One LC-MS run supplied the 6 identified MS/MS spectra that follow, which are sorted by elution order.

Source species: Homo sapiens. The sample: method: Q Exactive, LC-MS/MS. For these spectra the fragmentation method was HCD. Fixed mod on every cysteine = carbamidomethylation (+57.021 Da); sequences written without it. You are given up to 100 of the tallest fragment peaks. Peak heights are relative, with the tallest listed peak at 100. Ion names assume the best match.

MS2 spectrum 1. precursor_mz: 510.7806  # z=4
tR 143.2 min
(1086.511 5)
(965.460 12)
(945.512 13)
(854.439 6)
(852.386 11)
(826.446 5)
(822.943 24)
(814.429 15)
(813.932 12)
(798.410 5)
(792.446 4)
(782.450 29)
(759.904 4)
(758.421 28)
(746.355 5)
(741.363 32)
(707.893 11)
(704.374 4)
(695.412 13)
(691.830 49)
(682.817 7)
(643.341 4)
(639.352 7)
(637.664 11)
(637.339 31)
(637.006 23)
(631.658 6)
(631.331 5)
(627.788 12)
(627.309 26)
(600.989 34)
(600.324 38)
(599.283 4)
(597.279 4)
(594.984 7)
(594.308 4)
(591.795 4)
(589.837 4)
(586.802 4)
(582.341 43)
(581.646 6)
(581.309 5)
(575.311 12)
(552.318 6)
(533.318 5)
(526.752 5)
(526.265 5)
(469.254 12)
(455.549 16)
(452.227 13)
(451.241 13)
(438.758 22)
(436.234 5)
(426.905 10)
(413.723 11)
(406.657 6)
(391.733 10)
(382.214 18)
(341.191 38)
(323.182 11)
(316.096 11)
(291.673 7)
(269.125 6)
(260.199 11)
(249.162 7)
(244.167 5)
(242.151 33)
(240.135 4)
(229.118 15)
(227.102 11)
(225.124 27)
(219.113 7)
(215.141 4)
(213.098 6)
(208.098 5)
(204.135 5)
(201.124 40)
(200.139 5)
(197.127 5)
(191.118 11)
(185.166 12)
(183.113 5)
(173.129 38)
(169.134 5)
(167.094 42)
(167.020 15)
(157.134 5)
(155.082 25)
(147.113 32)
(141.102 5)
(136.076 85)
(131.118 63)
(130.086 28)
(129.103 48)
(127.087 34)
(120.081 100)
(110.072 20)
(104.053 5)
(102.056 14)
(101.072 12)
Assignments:
y2 +KG 204.135
y3 +H 341.191
y4 +Q 469.254
y5 +L 582.341
y5²⁺ 291.673
y6 +I 695.412
y7 +S 782.450
y7²⁺ 391.733
y8 +Y 945.512
y12²⁺ 707.893
y13²⁺ +T 758.421
y14²⁺ +E 822.943
y15³⁺ +P 581.309
y16³⁺ +G 600.324
b2 +LQ 242.151
y3-H2O 323.182
y4-H2O 451.241
y4-NH3 452.227
y14-H2O²⁺ 813.932
y14-NH3²⁺ 814.429
b2-NH3 225.124
b9-NH3 965.460
immonium Q 101.072
immonium E 102.056
immonium H 110.072
immonium Y 136.076
y15³⁺ M+1 581.646
Ranked matches:
* LQGPETARELYSILQHKG | firm
Intensity explained: 34%
Organism: Homo sapiens
Neutral mass: 2039.093 Da
Order not shown by the fragments: L1-Q2, A7-L10, K17-G18

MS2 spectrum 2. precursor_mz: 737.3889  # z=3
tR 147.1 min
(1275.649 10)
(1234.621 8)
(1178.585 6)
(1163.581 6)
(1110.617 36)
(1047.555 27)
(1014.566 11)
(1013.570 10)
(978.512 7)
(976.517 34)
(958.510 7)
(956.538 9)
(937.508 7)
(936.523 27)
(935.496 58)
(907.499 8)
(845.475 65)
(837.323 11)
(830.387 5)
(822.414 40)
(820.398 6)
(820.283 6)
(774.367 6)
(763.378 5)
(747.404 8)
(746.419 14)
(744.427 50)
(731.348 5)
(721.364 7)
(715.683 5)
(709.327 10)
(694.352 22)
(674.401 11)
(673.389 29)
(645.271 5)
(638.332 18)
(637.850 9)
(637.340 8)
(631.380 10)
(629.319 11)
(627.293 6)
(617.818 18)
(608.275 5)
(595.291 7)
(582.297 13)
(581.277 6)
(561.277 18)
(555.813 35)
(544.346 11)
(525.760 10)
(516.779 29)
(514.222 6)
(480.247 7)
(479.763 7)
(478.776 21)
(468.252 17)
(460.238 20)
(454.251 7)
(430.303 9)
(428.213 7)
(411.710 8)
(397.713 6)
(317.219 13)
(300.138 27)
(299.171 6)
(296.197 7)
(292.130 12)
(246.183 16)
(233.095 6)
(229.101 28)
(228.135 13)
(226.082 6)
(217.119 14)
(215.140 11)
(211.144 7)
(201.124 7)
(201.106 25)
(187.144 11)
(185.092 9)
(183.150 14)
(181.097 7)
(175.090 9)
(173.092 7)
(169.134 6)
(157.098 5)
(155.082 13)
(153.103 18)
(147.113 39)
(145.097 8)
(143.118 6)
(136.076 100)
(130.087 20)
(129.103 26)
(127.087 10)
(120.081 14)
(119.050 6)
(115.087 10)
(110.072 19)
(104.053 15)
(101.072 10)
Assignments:
y1 +K 147.113
y2 +V 246.183
y3 +A 317.219
y4 +L 430.303
y5 +N 544.346
y6 +E 673.389
y7 +A 744.427
y8 +T 845.475
y9 +M 976.517
y10 +A 1047.555
y11 +M 1178.585
y12 +P 1275.649
y12²⁺ 638.332
b2 +LT 215.140
b5 +DQH 595.291
b6 +V 694.352
b7 +Q 822.414
b7²⁺ 411.710
b8 +L 935.496
b8²⁺ 468.252
b9²⁺ +P 516.779
b10 +M 1163.581
b10²⁺ 582.297
b11 +A 1234.621
b11²⁺ 617.818
y1-H2O 129.103
y1-NH3 130.087
y9-H2O 958.510
y9-NH3²⁺ 480.247
y12-H2O²⁺ 629.319
a2 187.144
a8 907.499
TA-CO internal 145.097
TA-H2O internal 155.082
TA internal 173.092
LP-CO internal 183.150
PM-CO internal 201.106
LP internal 211.144
VQ internal 228.135
PM internal 229.101
MT internal 233.095
NLA internal 299.171
PMA internal 300.138
AENL internal 428.213
immonium Q 101.072
immonium M 104.053
immonium H 110.072
Ranked matches:
* LTDQHVQLPMAMTAENLAVK | firm
Intensity explained: 58%
Organism: Homo sapiens
Neutral mass: 2209.145 Da
Order not shown by the fragments: L1-T2, D3-H5

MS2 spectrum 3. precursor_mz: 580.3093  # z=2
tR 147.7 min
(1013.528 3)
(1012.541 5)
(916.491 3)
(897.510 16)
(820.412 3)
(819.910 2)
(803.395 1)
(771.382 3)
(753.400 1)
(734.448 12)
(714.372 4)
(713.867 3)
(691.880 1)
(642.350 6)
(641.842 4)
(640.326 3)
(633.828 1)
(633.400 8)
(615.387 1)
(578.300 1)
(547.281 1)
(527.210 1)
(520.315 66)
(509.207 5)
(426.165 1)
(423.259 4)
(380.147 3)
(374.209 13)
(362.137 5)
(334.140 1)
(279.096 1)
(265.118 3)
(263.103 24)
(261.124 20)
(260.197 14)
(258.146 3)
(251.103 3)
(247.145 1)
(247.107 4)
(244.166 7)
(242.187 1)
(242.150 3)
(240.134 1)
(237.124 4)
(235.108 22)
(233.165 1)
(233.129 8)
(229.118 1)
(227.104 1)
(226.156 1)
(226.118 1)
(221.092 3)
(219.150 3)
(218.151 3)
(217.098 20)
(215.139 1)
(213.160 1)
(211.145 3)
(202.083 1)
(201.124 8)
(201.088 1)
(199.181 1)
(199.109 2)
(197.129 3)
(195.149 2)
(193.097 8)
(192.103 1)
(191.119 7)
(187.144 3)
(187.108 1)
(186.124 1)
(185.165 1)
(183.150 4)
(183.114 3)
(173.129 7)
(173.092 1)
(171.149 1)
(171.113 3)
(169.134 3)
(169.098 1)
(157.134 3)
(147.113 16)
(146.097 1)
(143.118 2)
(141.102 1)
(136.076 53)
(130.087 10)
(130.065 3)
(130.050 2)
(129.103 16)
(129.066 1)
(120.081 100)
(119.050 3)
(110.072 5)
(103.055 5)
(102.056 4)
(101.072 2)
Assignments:
y1 +K 147.113
y2 +I 260.197
y3 +Y 423.259
y4 +P 520.315
y5 +I 633.400
y6 +T 734.448
y7 +Y 897.510
y8 +D 1012.541
b2 +FD 263.103
b3 +Y 426.165
b4 +T 527.210
y1-H2O 129.103
y1-NH3 130.087
y2-H2O 242.187
b4-H2O 509.207
a2 235.108
IP-CO internal 183.150
TI-CO internal 187.144
TI-H2O internal 197.129
IP internal 211.145
TI internal 215.139
PY-CO internal 233.129
YT-CO internal 237.124
YT-H2O internal 247.107
DY-CO internal 251.103
PY internal 261.124
YT internal 265.118
DY internal 279.096
DYT-H2O internal 362.137
IPY internal 374.209
DYT internal 380.147
immonium F 120.081
immonium Y 136.076
Ranked matches:
* FDYTIPYIK | firm
Intensity explained: 72%
Organism: Homo sapiens
Neutral mass: 1158.604 Da
Order not shown by the fragments: none

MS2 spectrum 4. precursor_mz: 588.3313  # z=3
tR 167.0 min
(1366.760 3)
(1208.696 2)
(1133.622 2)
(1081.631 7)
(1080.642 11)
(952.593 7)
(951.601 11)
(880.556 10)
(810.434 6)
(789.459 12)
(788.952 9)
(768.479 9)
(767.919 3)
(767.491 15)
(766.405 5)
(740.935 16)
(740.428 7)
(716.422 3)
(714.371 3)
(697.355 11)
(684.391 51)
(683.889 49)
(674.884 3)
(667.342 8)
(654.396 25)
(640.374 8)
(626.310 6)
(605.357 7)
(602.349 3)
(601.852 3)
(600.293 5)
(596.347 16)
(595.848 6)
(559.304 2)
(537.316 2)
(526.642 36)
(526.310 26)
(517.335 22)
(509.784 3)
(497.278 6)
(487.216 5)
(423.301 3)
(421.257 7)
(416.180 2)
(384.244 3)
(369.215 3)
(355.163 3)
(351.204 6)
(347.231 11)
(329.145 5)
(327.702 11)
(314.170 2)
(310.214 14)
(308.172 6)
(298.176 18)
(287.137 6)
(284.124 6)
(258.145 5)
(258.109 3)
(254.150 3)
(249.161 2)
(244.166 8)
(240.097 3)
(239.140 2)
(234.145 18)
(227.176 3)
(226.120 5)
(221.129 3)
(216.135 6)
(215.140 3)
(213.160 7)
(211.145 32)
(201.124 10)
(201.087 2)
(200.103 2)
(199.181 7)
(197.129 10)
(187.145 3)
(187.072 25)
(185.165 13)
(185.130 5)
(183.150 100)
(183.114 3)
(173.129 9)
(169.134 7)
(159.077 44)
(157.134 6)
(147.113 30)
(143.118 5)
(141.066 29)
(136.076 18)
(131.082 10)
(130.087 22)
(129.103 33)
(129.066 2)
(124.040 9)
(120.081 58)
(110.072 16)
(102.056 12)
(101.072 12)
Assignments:
y1 +K 147.113
y2 +S 234.145
y3 +L 347.231
y5 +GL 517.335
y6 +H 654.396
y6²⁺ 327.702
y7²⁺ +L 384.244
y8 +L 880.556
y9 +A 951.601
y10 +E 1080.642
y11 +Q 1208.696
y12²⁺ +A 640.374
y13 +S 1366.760
y13²⁺ 683.889
y14²⁺ +I 740.428
y15²⁺ +P 788.952
y15³⁺ 526.310
b2 +GE 187.072
b3 +P 284.124
y1-H2O 129.103
y1-NH3 130.087
y2-H2O 216.135
y11-H2O²⁺ 595.848
y11-NH3²⁺ 596.347
y13-H2O²⁺ 674.884
a2 159.077
SAQ internal 287.137
PIS internal 298.176
LHG internal 308.172
EAL internal 314.170
AQE internal 329.145
PISA internal 369.215
SAQE internal 416.180
LLHG internal 421.257
immonium Q 101.072
immonium E 102.056
immonium H 110.072
y15³⁺ M+1 526.642
y13²⁺ M+1 684.391
y15²⁺ M+1 789.459
Ranked matches:
* GEPISAQEALLHGLLSK | firm
Intensity explained: 52%
Organism: Homo sapiens
Neutral mass: 1761.972 Da
Order not shown by the fragments: G1-E2, G13-L14

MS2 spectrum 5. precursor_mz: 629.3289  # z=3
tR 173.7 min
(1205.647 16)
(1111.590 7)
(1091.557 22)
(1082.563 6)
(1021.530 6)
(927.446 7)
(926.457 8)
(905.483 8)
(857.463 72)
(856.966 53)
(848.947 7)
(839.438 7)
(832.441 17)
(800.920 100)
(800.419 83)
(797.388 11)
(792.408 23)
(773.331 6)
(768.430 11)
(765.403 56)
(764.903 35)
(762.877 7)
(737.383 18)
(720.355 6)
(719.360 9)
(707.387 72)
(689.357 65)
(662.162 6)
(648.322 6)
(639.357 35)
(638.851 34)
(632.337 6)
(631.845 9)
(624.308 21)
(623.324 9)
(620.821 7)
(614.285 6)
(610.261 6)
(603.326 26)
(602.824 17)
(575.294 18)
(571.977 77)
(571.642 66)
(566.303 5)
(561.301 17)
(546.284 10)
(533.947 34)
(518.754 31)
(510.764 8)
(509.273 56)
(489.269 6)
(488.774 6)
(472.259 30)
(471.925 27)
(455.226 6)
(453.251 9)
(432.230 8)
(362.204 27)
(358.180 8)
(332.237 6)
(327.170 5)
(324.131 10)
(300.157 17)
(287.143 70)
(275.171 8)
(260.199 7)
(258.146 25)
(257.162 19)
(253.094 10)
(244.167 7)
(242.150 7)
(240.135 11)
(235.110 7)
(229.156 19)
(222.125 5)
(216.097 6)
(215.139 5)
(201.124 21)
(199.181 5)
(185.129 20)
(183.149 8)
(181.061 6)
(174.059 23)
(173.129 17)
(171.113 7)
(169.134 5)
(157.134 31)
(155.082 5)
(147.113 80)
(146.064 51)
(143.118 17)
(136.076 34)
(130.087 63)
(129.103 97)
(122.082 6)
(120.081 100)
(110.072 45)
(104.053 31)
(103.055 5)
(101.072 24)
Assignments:
y1 +K 147.113
y2 +Q 275.171
y3 +S 362.204
y4 +F 509.273
y5 +D 624.308
y6 +L 737.383
y10 1205.647
y10²⁺ 603.326
y11²⁺ +A 638.851
y12²⁺ +H 707.387
y13²⁺ +D 764.903
y14²⁺ +A 800.419
y14³⁺ 533.947
y15²⁺ +L 856.966
y15³⁺ 571.642
b1 +[Acetyl]-M 174.059
b2 +L 287.143
b3 +A 358.180
b5 +DH 610.261
b9²⁺ 518.754
b10²⁺ +L 575.294
b11²⁺ +L 631.845
b12²⁺ +D 689.357
b13²⁺ +F 762.877
y1-H2O 129.103
y1-NH3 130.087
y2-H2O 257.162
y2-NH3 258.146
y6-H2O 719.360
y6-NH3 720.355
y7-H2O 832.441
b14-H2O²⁺ 797.388
a1 146.064
prec-H2O³⁺ 623.324
LA-CO internal 157.134
LA internal 185.129
SQ internal 216.097
FS internal 235.110
QL internal 242.150
DH internal 253.094
LAD internal 300.157
ADH internal 324.131
LLDF internal 489.269
immonium Q 101.072
immonium M 104.053
immonium H 110.072
immonium F 120.081
y15³⁺ M+1 571.977
y11²⁺ M+1 639.357
y13²⁺ M+1 765.403
y14²⁺ M+1 800.920
y15²⁺ M+1 857.463
Ranked matches:
* [Acetyl]-MLADHAARQLLDFSQK | firm
Intensity explained: 79%
Organism: Homo sapiens
Neutral mass: 1884.965 Da
Order not shown by the fragments: A7-Q9

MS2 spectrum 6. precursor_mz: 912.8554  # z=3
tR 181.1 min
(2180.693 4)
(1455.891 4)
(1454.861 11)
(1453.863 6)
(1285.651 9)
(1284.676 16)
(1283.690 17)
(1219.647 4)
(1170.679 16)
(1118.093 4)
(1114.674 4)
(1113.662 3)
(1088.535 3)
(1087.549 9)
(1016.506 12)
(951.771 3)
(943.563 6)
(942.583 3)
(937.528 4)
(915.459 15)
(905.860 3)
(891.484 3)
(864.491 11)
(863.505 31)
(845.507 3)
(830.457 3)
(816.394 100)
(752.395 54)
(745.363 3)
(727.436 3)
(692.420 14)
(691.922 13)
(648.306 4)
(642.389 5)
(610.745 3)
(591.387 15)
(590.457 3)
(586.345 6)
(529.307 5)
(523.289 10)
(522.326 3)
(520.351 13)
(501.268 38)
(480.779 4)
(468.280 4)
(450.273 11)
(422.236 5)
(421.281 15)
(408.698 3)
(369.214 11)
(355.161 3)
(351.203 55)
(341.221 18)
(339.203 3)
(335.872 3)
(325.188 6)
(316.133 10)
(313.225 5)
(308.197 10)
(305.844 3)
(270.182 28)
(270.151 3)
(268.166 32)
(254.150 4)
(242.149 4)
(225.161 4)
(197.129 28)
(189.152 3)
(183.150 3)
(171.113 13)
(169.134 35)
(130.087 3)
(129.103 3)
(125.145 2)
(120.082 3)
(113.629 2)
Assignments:
y4 501.268
y5 +M[Oxidation] 648.306
y7 +PA 816.394
y7²⁺ 408.698
y8 +V 915.459
y9 +T 1016.506
y10 +A 1087.549
y12 +PV 1283.690
y18²⁺ 937.528
b2 +VA 171.113
b3 +V 270.182
b4 +A 341.221
b9 863.505
b12 +PPI 1170.679
b15 +IVA 1453.863
y1-H2O 129.103
y1-NH3 130.087
y7-CH4SO 752.395
a4 313.225
AVA internal 242.149
VAP internal 268.166
PPI internal 308.197
PAM[Oxidation] internal 316.133
PVQ internal 325.188
AVAP internal 339.203
PQE internal 355.161
VAPT internal 369.214
PPII internal 421.281
PVATV internal 468.280
PPIIV internal 520.351
PTPVQ internal 523.289
PPIIVA internal 591.387
Ranked matches:
* VAVAPTPVQPPIIVAPVATVPAM[Oxidation]PQEK | good
Intensity explained: 61%
Organism: Homo sapiens
Neutral mass: 2735.544 Da
Order not shown by the fragments: V1-A2, P5-Q9, P10-I12, I13-A15, P16-V17, P21-A22, P24-K27